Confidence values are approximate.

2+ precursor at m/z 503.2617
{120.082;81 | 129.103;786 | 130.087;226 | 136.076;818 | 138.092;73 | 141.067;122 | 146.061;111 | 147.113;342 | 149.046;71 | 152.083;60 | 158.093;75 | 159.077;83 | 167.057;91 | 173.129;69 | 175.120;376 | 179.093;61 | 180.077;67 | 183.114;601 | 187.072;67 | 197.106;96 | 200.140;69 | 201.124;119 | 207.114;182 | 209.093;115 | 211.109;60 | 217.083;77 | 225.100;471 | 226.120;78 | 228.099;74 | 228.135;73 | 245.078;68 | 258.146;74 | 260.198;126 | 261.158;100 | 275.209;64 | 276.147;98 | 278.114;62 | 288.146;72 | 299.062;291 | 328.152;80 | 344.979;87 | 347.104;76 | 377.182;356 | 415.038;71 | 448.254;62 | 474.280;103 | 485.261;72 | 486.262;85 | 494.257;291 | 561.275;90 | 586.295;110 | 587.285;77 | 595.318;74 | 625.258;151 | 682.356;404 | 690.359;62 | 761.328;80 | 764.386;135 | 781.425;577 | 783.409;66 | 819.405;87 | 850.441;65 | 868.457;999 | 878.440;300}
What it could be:
  HSVSFATTR (0.99)
Modifications: none | Monoisotopic mass: 1004.5039 Da | Bonds covered: 6 of 8 | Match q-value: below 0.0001 | Order taken from the database: A6-T8
Peaks accounted for:
{120.082;81 <F immonium> | 129.103;786 <n/a> | 130.087;226 <n/a> | 136.076;818 <n/a> | 138.092;73 <n/a> | 141.067;122 <n/a> | 146.061;111 <n/a> | 147.113;342 <n/a> | 149.046;71 <n/a> | 152.083;60 <n/a> | 158.093;75 <y1-17> | 159.077;83 <n/a> | 167.057;91 <n/a> | 173.129;69 <n/a> | 175.120;376 <y1> | 179.093;61 <n/a> | 180.077;67 <n/a> | 183.114;601 <n/a> | 187.072;67 <n/a> | 197.106;96 <a2> | 200.140;69 <n/a> | 201.124;119 <n/a> | 207.114;182 <n/a> | 209.093;115 <n/a> | 211.109;60 <n/a> | 217.083;77 <n/a> | 225.100;471 <b2> | 226.120;78 <n/a> | 228.099;74 <n/a> | 228.135;73 <n/a> | 245.078;68 <n/a> | 258.146;74 <n/a> | 260.198;126 <n/a> | 261.158;100 <n/a> | 275.209;64 <n/a> | 276.147;98 <n/a> | 278.114;62 <n/a> | 288.146;72 <n/a> | 299.062;291 <n/a> | 328.152;80 <n/a> | 344.979;87 <n/a> | 347.104;76 <n/a> | 377.182;356 <n/a> | 415.038;71 <n/a> | 448.254;62 <y4> | 474.280;103 <n/a> | 485.261;72 <n/a> | 486.262;85 <n/a> | 494.257;291 <p-18(2+)> | 561.275;90 <n/a> | 586.295;110 <n/a> | 587.285;77 <n/a> | 595.318;74 <y5> | 625.258;151 <n/a> | 682.356;404 <y6> | 690.359;62 <n/a> | 761.328;80 <n/a> | 764.386;135 <n/a> | 781.425;577 <y7> | 783.409;66 <n/a> | 819.405;87 <n/a> | 850.441;65 <y8-18> | 868.457;999 <y8> | 878.440;300 <n/a>}

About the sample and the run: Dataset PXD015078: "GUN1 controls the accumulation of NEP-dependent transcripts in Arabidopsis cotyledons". The sample analysed here came from Arabidopsis thaliana. Experimental condition: strain: Col-0; genotype: wild type; material: seedlings (cotyledons); treatment: none (no lincomycin); time: 6 days after sowing; extract: soluble protein fraction. The peptides come from proteins digested with trypsin. Spectrometer: Q Exactive.